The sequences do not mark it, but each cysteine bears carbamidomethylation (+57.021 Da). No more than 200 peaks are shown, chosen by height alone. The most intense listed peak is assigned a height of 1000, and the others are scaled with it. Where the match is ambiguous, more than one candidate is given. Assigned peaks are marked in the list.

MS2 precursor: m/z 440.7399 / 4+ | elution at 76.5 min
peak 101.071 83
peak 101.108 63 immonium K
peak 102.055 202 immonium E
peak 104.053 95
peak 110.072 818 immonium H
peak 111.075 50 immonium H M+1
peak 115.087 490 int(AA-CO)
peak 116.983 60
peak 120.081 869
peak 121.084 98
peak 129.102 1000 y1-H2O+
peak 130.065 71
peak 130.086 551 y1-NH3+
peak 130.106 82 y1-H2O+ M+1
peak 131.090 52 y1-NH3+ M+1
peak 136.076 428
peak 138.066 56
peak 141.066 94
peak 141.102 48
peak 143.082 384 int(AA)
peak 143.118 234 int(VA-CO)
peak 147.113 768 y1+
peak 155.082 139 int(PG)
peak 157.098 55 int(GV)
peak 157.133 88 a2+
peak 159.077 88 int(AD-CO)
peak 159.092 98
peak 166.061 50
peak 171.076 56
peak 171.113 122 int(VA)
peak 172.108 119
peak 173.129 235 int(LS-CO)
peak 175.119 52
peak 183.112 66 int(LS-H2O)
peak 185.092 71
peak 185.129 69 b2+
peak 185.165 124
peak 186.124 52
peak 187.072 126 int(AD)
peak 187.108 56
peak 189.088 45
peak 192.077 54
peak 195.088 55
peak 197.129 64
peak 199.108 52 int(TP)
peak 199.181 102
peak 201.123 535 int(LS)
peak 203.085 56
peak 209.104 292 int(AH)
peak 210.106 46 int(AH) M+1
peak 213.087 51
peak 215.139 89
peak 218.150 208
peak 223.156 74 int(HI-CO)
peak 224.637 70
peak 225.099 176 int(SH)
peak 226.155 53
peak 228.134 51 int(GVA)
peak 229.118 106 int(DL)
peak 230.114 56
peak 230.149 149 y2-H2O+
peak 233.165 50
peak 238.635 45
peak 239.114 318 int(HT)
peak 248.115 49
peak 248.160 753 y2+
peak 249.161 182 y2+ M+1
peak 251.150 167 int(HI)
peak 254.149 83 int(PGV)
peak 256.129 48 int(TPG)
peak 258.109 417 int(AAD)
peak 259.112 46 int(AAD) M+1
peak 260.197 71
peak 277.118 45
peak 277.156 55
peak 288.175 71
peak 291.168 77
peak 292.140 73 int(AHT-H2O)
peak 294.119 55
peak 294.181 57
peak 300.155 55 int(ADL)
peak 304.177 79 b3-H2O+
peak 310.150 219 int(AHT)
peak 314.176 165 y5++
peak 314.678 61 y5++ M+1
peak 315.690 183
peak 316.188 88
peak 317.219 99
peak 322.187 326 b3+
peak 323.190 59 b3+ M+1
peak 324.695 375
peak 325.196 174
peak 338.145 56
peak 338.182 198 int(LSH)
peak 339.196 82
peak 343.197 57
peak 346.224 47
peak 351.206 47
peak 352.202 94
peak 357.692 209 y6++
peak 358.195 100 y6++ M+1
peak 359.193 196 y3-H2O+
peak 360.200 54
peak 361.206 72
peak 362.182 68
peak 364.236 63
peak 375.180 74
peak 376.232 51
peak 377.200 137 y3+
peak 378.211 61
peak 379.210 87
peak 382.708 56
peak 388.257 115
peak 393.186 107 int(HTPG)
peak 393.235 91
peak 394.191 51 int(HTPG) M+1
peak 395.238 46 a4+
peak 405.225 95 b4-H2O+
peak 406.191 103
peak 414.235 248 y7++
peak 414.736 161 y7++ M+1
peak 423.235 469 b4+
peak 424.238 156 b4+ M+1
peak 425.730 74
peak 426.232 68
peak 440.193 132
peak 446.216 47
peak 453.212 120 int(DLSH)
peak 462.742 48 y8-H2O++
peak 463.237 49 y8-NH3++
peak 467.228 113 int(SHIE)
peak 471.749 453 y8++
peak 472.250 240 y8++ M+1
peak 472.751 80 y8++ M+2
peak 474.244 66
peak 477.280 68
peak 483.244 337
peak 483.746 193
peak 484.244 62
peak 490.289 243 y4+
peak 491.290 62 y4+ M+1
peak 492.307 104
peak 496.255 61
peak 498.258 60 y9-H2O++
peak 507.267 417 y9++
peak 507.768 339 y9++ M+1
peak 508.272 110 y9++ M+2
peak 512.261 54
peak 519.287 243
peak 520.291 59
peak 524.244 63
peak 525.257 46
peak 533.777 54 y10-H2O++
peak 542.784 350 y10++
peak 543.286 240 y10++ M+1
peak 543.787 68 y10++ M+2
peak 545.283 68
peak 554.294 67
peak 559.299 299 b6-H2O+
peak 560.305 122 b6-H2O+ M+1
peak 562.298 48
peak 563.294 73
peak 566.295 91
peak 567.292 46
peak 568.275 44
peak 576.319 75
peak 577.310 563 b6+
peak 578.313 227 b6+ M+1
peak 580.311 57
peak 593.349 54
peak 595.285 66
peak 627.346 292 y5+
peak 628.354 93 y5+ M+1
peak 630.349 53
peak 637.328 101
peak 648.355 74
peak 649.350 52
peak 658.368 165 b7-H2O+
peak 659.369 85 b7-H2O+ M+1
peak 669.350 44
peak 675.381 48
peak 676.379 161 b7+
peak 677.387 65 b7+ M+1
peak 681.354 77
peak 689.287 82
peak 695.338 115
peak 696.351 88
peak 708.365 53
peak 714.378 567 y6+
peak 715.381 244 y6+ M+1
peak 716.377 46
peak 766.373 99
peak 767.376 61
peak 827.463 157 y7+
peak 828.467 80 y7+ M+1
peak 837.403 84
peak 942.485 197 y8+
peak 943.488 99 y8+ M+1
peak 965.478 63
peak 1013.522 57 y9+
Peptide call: IAHTPGVAADLSHIETK
Confidence: almost certain, 99%
Modifications: none; Explained intensity: 66%; From protein: Malate dehydrogenase, mitochondrial (MDH2, P40926); Species: Homo sapiens

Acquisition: The sample was obtained from Homo sapiens. Sample details: method: Q Exactive, LC-MS/MS. Dissociation method: HCD.